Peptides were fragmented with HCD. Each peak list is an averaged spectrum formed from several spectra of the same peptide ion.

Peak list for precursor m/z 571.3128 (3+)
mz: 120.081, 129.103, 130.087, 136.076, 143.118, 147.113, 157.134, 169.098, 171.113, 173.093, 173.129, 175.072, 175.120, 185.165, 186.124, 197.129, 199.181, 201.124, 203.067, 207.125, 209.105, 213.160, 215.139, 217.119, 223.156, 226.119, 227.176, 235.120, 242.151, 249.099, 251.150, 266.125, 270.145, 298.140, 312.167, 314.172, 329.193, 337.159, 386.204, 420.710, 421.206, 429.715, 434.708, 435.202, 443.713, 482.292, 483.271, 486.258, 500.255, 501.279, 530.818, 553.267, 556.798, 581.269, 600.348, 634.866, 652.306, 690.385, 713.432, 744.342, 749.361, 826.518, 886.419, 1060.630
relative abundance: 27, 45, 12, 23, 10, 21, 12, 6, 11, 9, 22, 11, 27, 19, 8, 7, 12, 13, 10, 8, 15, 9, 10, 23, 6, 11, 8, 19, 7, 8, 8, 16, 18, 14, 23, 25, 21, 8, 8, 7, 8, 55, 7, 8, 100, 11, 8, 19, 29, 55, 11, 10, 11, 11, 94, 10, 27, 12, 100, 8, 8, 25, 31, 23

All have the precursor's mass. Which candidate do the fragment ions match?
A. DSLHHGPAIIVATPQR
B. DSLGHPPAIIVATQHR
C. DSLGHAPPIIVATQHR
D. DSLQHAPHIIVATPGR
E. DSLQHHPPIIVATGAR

Answer: D (DSLQHAPHIIVATPGR).

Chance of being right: 99%
Fragment annotation: y1 (175.120) | y3 (329.193) | y5 (501.279) | y6 (600.348) | y7 (713.432) | y8 (826.518) | y9++ (482.292) | y10 (1060.630) | y10++ (530.818) | y12++ (634.866) | b2 (203.067) | b5 (581.269) | b6 (652.306) | b7 (749.361) | b8 (886.419) | b8++ (443.713) | b9++ (500.255) | b10++ (556.798) | y3-NH3 (312.167) | y5-H2O (483.271) | y13-NH3++ (690.385) | b3-H2O (298.140) | b8-H2O++ (434.708) | b8-NH3++ (435.202) | a2 (175.072) | a5 (553.267) | internal-VA-CO (143.118) | internal-AP (169.098) | internal-VA (171.113) | internal-AT (173.093) | internal-SL-CO (173.129) | internal-IV-CO (185.165) | internal-II-CO (199.181) | internal-SL (201.124) | internal-PH-CO (207.125) | internal-HA (209.105) | internal-IV (213.160) | internal-HI-CO (223.156) | internal-II (227.176) | internal-PH (235.120) | internal-LQ (242.151) | internal-HI (251.150) | internal-QH (266.125) | internal-ATP (270.145) | internal-QHA (337.159)